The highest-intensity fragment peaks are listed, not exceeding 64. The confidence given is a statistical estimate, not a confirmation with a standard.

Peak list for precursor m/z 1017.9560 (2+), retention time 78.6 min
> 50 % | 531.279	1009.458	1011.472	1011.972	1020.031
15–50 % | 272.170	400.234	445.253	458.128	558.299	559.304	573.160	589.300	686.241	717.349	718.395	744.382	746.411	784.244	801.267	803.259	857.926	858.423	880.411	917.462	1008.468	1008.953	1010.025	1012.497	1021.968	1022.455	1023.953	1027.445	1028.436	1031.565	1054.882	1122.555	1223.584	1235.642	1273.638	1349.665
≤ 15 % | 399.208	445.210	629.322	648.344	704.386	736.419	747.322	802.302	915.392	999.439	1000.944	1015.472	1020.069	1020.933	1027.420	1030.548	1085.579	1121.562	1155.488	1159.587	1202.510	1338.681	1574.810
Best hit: C(+57.02)C(+57.02)HDLDLIQYWMQPR
Confidence: 0.99
PTMs: carbamidomethylation on C1 and carbamidomethylation on C2; Chemical formula: C88H131N25O25S3; Theoretical neutral mass: 2033.8910 Da; Precursor error: +3.2 ppm; Matched intensity: 35%; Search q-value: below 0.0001; Observed mass: 2033.897 Da; Residues the ladder does not order: P14-R15
Peak identities: 272.170 is y2, 400.234 is y3, 458.128 is b3, 531.279 is y4, 573.160 is b4, 686.241 is b5, 717.349 is y5, 801.267 is b6, 857.926 is y13^2, 858.423 is y13^2 iso1, 880.411 is y6, 999.439 is a8, 1008.468 is y7, 1008.953 is precursor-H2O^2, 1009.458 is precursor-NH3^2, 1027.445 is b8, 1121.562 is y8, 1155.488 is b9, 1349.665 is y10

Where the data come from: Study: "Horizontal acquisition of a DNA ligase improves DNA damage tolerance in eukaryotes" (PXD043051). Sample organism: Adineta vaga. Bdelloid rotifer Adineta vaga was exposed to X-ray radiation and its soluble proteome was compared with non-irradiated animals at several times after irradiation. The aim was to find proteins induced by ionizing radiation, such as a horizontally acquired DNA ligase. Experimental condition: material: whole animal soluble protein extract. Protease: trypsin. Instrument of acquisition: timsTOF Pro.